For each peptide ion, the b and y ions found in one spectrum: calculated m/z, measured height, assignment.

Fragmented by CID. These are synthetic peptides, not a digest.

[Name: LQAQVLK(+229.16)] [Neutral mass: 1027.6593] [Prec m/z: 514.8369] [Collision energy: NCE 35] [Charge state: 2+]
242.150, 260 (b2)
313.187, 110 (b3)
376.276, 500 (y1)
394.266, 70 (y5 2+)
441.246, 140 (b4)
458.295, 30 (y6 2+)
489.360, 1000 (y2)
540.314, 330 (b5)
588.428, 370 (y3)
653.398, 200 (b6)
716.487, 190 (y4)
787.524, 670 (y5)
//

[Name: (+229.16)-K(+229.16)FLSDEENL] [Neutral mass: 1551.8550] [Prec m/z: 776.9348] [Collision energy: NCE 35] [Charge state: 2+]
467.810, 30 (b4 2+)
525.323, 680 (b5 2+)
587.428, 50 (b1)
589.845, 210 (b6 2+)
654.366, 340 (b7 2+)
706.289, 10 (y6)
711.387, 1000 (b8 2+)
734.497, 20 (b2)
819.373, 20 (y7)
847.581, 40 (b3)
934.613, 10 (b4)
1049.640, 40 (b5)
1178.682, 30 (b6)
1307.725, 30 (b7)
//

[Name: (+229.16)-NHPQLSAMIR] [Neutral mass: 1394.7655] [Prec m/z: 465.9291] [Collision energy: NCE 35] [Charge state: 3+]
175.119, 20 (y1)
241.140, 20 (b2 2+)
289.666, 10 (b3 2+)
344.213, 80 (b1)
345.702, 50 (y6 2+)
353.695, 240 (b4 2+)
409.731, 20 (y7 2+)
410.237, 100 (b5 2+)
419.243, 30 (y3)
453.753, 480 (b6 2+)
458.258, 1000 (y8 2+)
481.272, 1000 (b2)
489.272, 70 (b7 2+)
490.281, 90 (y4)
526.787, 30 (y9 2+)
554.792, 70 (b8 2+)
577.313, 220 (y5)
578.325, 80 (b3)
611.334, 20 (b9 2+)
690.397, 390 (y6)
818.455, 50 (y7)
819.467, 30 (b5)
915.508, 10 (y8)
//

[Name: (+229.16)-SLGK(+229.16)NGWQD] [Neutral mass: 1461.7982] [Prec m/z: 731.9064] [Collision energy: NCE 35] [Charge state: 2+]
262.103, 10 (y2)
317.202, 70 (b1)
422.786, 40 (b4 2+)
430.286, 60 (b2)
479.808, 170 (b5 2+)
487.308, 20 (b3)
488.756, 20 (y6 2+)
505.204, 10 (y4)
508.319, 90 (b6 2+)
517.267, 10 (y7 2+)
573.809, 20 (y8 2+)
601.358, 340 (b7 2+)
619.247, 30 (y5)
665.388, 1000 (b8 2+)
844.566, 30 (b4)
958.609, 30 (b5)
976.505, 30 (y6)
1015.630, 40 (b6)
1033.526, 120 (y7)
1146.610, 70 (y8)
1201.709, 60 (b7)
//

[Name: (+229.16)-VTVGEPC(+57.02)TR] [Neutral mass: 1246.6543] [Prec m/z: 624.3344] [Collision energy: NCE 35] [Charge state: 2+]
276.167, 20 (y2)
329.239, 210 (b1)
430.286, 140 (b2)
529.355, 140 (b3)
533.250, 1000 (y4)
586.376, 140 (b4)
662.293, 20 (y5)
715.419, 1000 (b5)
719.314, 180 (y6)
812.472, 10 (b6)
818.383, 120 (y7)
919.430, 440 (y8)
972.502, 40 (b7)
1073.550, 40 (b8)
//

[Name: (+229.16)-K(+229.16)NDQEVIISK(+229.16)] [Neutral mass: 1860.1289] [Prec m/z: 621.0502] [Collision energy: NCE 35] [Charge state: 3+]
294.218, 10 (b1 2+)
351.239, 30 (b2 2+)
376.276, 160 (y1)
394.776, 20 (y5 2+)
408.753, 1000 (b3 2+)
463.308, 390 (y2)
472.782, 100 (b4 2+)
523.326, 130 (y7 2+)
537.303, 520 (b5 2+)
576.392, 520 (y3)
580.840, 30 (y8 2+)
586.837, 600 (b6 2+)
587.428, 430 (b1)
637.861, 10 (y9 2+)
643.379, 790 (b7 2+)
689.476, 360 (y4)
699.922, 230 (b8 2+)
701.471, 30 (b2)
743.438, 110 (b9 2+)
788.544, 150 (y5)
816.498, 130 (b3)
917.587, 30 (y6)
1045.646, 230 (y7)
1073.599, 10 (b5)
1172.668, 10 (b6)
1285.752, 10 (b7)
//

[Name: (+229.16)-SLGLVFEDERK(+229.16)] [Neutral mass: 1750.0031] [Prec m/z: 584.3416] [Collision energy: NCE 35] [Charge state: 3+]
266.692, 180 (y2 2+)
317.202, 20 (b1)
331.213, 1000 (y3 2+)
376.276, 140 (y1)
388.727, 110 (y4 2+)
430.286, 20 (b2)
487.308, 40 (b3)
526.782, 20 (y6 2+)
576.317, 10 (y7 2+)
600.392, 90 (b4)
632.859, 20 (y8 2+)
661.419, 80 (y3)
688.375, 50 (b10 2+)
699.460, 140 (b5)
717.911, 50 (y10 2+)
776.446, 10 (y4)
846.529, 40 (b6)
975.571, 60 (b7)
1090.598, 310 (b8)
1219.641, 20 (b9)
//

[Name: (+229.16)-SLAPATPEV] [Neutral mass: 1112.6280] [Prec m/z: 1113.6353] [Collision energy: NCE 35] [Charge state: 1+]
317.202, 20 (b1)
344.182, 30 (y3)
430.286, 160 (b2)
445.229, 10 (y4)
501.323, 590 (b3)
598.376, 30 (b4)
613.319, 130 (y6)
669.413, 270 (b5)
684.356, 50 (y7)
770.461, 1000 (b6)
996.556, 190 (b8)
//

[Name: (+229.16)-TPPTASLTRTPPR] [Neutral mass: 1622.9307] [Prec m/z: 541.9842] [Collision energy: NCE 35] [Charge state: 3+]
175.119, 178 (y1)
272.172, 89 (y2)
313.690, 22 (y5 2+)
331.218, 422 (b1)
369.224, 267 (y3)
420.756, 44 (y7 2+)
428.271, 44 (b2)
464.272, 89 (y8 2+)
470.272, 200 (y4)
499.791, 156 (y9 2+)
525.323, 244 (b3)
550.315, 22 (y10 2+)
577.840, 244 (b9 2+)
598.841, 133 (y11 2+)
626.371, 133 (b4)
628.364, 289 (b10 2+)
647.367, 1000 (y12 2+)
676.890, 44 (b11 2+)
697.408, 267 (b5)
725.417, 200 (b12 2+)
727.421, 67 (y6)
784.440, 133 (b6)
897.524, 44 (b7)
927.537, 22 (y8)
//

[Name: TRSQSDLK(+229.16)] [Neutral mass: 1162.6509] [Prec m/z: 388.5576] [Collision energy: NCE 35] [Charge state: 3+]
237.127, 10 (b4 2+)
245.184, 140 (y2 2+)
258.156, 40 (b2)
280.643, 50 (b5 2+)
302.697, 50 (y3 2+)
338.156, 280 (b6 2+)
345.188, 20 (b3)
346.213, 50 (y4 2+)
376.276, 1000 (y1)
394.698, 80 (b7 2+)
453.758, 30 (y6 2+)
473.247, 70 (b4)
489.360, 180 (y2)
560.279, 40 (b5)
604.387, 30 (y3)
675.306, 130 (b6)
//